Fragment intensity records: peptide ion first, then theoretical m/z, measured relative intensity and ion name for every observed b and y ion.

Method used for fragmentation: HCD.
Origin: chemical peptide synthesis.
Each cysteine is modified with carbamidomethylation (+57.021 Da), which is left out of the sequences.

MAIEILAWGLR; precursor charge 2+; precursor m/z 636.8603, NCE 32
175.119;12[y1] 203.085;74[b2] 288.203;4[y2]
316.169;31[b3] 345.224;22[y3] 358.216;1[y6 2+]
414.758;1[y7 2+] 445.212;36[b4] 531.304;42[y4]
558.296;10[b5] 602.341;78[y5] 671.380;2[b6]
715.425;100[y6] 742.417;1[b7] 828.509;81[y7]
957.552;98[y8] 1070.636;34[y9] 1141.673;16[y10]

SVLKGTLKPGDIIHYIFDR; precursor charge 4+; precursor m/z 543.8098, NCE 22
175.119;10[y1] 187.108;21[b2] 300.192;5[b3]
357.184;6[y5 2+] 414.271;12[b8 2+] 425.714;13[y6 2+]
437.214;14[y3] 449.235;81[y11 3+] 487.293;42[b14 3+]
538.798;25[y8 2+] 541.647;23[b15 3+] 548.822;18[b11 2+]
550.298;19[y4] 579.342;7[b16 3+] 582.318;14[y15 3+]
625.016;13[y16 3+] 661.906;13[b13 2+] 662.711;61[y17 3+]
666.707;15[b18 3+] 673.349;100[y11 2+] 699.440;22[b7]
713.362;21[y5] 730.435;18[b14 2+] 827.535;14[b8]

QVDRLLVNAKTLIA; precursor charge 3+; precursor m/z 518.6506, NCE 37
203.139;77[y2] 228.134;17[b2] 306.677;27[b5 2+]
499.262;25[b4] 612.346;57[b5] 619.864;53[b11 2+]
725.430;80[b6] 824.499;43[b7] 1009.579;100[b9]

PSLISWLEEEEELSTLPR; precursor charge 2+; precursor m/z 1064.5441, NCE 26
175.119;28[y1] 185.092;13[b2] 272.172;42[y2]
298.176;58[b3] 411.260;40[b4] 486.303;16[y4]
498.292;24[b5] 573.336;36[y5] 684.372;26[b6]
686.420;22[y6] 926.498;21[b8] 944.505;32[y8]
1055.541;100[b9] 1073.547;25[y9] 1202.590;40[y10]
1331.633;72[y11] 1444.717;48[y12] 1630.796;28[y13]
1717.828;44[y14]

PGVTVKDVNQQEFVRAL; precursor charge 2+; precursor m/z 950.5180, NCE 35
155.081;80[b2] 254.150;70[b3] 355.198;57[b4]
359.240;19[y3] 454.266;17[b5] 458.309;10[y4]
582.361;9[b6] 605.377;24[y5] 697.388;12[b7]
723.889;18[y12 2+] 734.420;14[y6] 773.423;5[y13 2+]
796.456;7[b8] 823.947;8[y14 2+] 849.452;5[b15 2+]
862.478;17[y7] 873.481;3[y15 2+] 884.971;2[b16 2+]
901.992;7[y16 2+] 910.499;3[b9] 990.537;18[y8]
1038.558;3[b10] 1104.580;50[y9] 1203.648;62[y10]
1295.659;2[b12] 1318.675;100[y11] 1442.727;2[b13]
1446.770;92[y12] 1545.838;31[y13] 1646.886;15[y14]
1802.976;3[y16]

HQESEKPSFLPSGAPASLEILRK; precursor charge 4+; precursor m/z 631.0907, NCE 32
147.113;39[y1] 266.125;26[b2] 416.298;13[y3]
446.930;18[y13 3+] 513.819;52[y9 2+] 529.382;22[y4]
535.749;19[b9 2+] 592.291;30[b10 2+] 658.425;42[y5]
669.891;100[y13 2+] 712.844;17[b13 2+] 739.337;28[b6]
748.362;62[b14 2+] 771.509;24[y6] 858.541;38[y7]
929.578;19[y8] 1026.631;45[y9]

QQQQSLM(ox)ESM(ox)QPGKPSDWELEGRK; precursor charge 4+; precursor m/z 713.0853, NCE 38
147.113;17[y1] 257.124;35[b2] 360.235;35[y3]
385.183;19[b3] 459.246;7[y7 2+] 489.278;33[y4]
513.242;9[b4] 600.274;17[b5] 602.362;54[y5]
608.801;34[y10 2+] 731.405;23[y6] 749.886;48[y13 2+]
917.484;43[y7] 930.949;11[y16 2+] 1032.511;9[y8]
1216.596;100[y10] 1498.765;11[y13]